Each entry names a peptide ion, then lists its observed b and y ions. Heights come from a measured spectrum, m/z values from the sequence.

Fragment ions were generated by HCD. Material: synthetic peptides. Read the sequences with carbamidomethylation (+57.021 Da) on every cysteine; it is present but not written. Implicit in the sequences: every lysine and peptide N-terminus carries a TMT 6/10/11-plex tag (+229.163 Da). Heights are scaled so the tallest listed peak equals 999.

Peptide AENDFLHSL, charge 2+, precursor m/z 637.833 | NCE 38
<pre>
110.071,999 imm H
132.102,10 y1
219.134,30 y2
301.207,40 b1
356.193,150 y3
430.250,40 b2
528.769,40 b7(2+)
544.293,30 b3
572.285,30 b8(2+)
659.320,470 b4
806.388,320 b5
919.472,220 b6
</pre>

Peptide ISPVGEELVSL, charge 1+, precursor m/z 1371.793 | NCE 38
<pre>
219.134,20 y2
343.254,849 b1
430.286,999 b2
527.339,90 b3
626.407,300 b4
683.429,200 b5
812.472,410 b6
941.514,679 b7
1054.598,300 b8
1153.667,90 b9
1240.699,20 b10
</pre>

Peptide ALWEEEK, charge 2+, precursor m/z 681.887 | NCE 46
<pre>
301.207,999 b1
376.276,180 y1
414.291,360 b2
505.318,70 y2
600.371,70 b3
634.361,50 y3
729.413,60 b4
763.404,40 y4
858.456,20 b5
949.483,20 y5
</pre>

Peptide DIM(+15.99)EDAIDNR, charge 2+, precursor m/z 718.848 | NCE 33
<pre>
175.119,90 y1
289.162,999 y2
345.197,190 b1
404.189,30 y3
458.281,100 b2
588.310,360 y5
605.317,30 b3
703.337,50 y6
734.359,20 b4
832.380,30 y7
849.386,110 b5
920.423,70 b6
979.415,10 y8
1033.507,40 b7
1092.499,30 y9
1148.534,170 b8
1262.577,20 b9
</pre>

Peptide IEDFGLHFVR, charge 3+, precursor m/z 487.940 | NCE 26
<pre>
175.119,40 y1
274.187,40 y2
279.661,380 y4(2+)
336.203,70 y5(2+)
343.254,10 b1
364.714,110 y6(2+)
421.256,260 y3
438.248,999 y7(2+)
472.297,30 b2
495.761,20 y8(2+)
521.282,120 b7(2+)
558.315,290 y4
560.283,10 y9(2+)
587.324,629 b3
594.816,30 b8(2+)
644.350,20 b9(2+)
671.399,30 y5
728.420,50 y6
734.392,30 b4
791.414,200 b5
904.498,130 b6
</pre>

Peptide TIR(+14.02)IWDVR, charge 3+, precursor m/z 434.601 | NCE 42
<pre>
175.119,390 y1
274.187,999 y2
307.713,80 b3(2+)
331.218,150 b1
364.255,20 b4(2+)
389.214,40 y3
444.302,90 b2
457.295,30 b5(2+)
514.808,160 b6(2+)
575.294,50 y4
688.378,40 y5
</pre>

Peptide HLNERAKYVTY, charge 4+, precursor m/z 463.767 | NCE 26
<pre>
182.081,260 y1
184.118,20 b1(2+)
283.129,150 y2
297.682,20 b3(2+)
367.229,80 b1
436.603,40 b7(3+)
490.958,280 b8(3+)
523.980,999 b9(3+)
557.663,919 b10(3+)
629.853,30 y8(2+)
686.875,90 y9(2+)
735.933,10 b8(2+)
743.417,30 y10(2+)
</pre>